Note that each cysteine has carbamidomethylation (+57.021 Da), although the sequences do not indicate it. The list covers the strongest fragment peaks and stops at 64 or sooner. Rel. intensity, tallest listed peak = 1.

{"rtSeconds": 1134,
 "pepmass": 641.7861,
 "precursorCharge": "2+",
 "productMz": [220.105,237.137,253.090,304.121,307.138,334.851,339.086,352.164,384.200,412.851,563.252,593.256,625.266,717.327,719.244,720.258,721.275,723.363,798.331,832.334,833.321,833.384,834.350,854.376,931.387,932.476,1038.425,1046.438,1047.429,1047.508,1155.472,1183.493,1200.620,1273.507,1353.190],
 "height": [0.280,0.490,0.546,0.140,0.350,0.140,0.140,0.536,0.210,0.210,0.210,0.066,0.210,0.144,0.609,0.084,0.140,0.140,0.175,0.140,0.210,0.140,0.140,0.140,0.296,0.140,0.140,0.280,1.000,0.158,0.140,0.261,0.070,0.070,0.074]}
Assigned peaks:
b3	352.164
b2	237.137
y2	307.138
y8	1046.438
y9	1183.493
y6	832.334
Suggested sequence: VHDVLHDCCK (0.99)
Molecular formula: C52H83N17O17S2
Calculated monoisotopic mass: 1281.5594 Da
Mass error: -1.4 ppm
Explained intensity: 25%
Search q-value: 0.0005
Observed mass: 1281.558 Da
Order taken from the database: L5-C8, C9-K10

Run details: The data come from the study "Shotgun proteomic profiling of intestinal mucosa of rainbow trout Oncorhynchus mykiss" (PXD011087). The biological material was derived from Oncorhynchus mykiss. Experimental condition: material: posterior intestinal mucosa; treatment: mock exposure (sterile tryptic soya broth); time: 3 days post exposure; extract: FASP tryptic digest. Digestion protease: trypsin. The data come from TripleTOF 5600.